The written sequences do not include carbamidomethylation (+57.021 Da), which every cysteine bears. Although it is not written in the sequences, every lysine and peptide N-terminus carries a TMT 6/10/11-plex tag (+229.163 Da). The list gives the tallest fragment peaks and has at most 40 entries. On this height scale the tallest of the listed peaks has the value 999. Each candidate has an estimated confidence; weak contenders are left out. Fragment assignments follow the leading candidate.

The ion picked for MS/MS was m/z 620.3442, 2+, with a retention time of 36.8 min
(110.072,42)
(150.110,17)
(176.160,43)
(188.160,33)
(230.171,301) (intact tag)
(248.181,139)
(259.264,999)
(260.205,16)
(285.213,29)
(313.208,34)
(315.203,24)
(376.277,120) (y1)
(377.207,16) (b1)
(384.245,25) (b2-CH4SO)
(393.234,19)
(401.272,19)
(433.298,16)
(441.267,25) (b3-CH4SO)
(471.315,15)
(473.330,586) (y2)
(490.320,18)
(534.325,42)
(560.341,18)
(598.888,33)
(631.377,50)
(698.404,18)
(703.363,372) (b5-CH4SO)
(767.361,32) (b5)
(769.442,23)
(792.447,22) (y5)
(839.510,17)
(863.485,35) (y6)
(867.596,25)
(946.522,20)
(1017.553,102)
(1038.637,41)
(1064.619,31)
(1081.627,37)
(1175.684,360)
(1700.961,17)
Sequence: M(+15.99)AGFDPK
Conf.: 0.98
Close rivals: none
Formula: C50[13C]8H92N10[15N]2O15S; Mass error: +0.3 ppm; Intensity explained: 40%; Measured neutral mass: 1238.674 Da; Order not fixed by the main ion series: G3-D5

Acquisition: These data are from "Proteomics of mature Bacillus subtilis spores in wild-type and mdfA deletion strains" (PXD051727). Material from Bacillus subtilis PY79 was analysed. Sample details: strain: PY79; material: mature spores; extract: high pH reversed-phase peptide fraction; fraction: 5. Peptides were generated by digestion with trypsin. Analysis was carried out on Orbitrap Fusion.